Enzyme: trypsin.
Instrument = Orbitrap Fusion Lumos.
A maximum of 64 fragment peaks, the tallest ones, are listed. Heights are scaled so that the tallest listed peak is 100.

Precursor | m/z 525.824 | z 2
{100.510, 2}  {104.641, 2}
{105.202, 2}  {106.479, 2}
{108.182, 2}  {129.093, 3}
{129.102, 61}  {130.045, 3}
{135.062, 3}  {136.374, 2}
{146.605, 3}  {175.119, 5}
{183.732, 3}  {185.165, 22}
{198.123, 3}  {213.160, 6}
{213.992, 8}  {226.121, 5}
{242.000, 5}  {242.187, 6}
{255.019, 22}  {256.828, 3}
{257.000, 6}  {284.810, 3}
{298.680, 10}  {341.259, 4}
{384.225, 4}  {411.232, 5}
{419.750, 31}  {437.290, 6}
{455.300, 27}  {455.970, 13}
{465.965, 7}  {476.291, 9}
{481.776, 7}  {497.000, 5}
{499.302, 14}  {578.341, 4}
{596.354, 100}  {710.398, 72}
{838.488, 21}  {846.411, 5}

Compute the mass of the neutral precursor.
The expression (m/z − 1.00728) × 2 evaluates to 1049.633 Da.

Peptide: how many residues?
A total of 10 residues.

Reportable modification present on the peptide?
No, there is none to report.

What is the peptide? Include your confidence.
VLKNPPAGVR
Certainty: confident

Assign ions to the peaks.
175.119 [y1], 185.165 [a2], 213.160 [b2], 226.121 [internal PAG], 242.187 [internal LK], 298.680 [y6++], 341.259 [b3], 411.232 [y8-NH3++], 419.750 [y8++], 437.290 [b4-H2O], 455.300 [b4], 476.291 [y9++], 499.302 [y5], 596.354 [y6], 710.398 [y7], 838.488 [y8]

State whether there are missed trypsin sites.
1: after K3.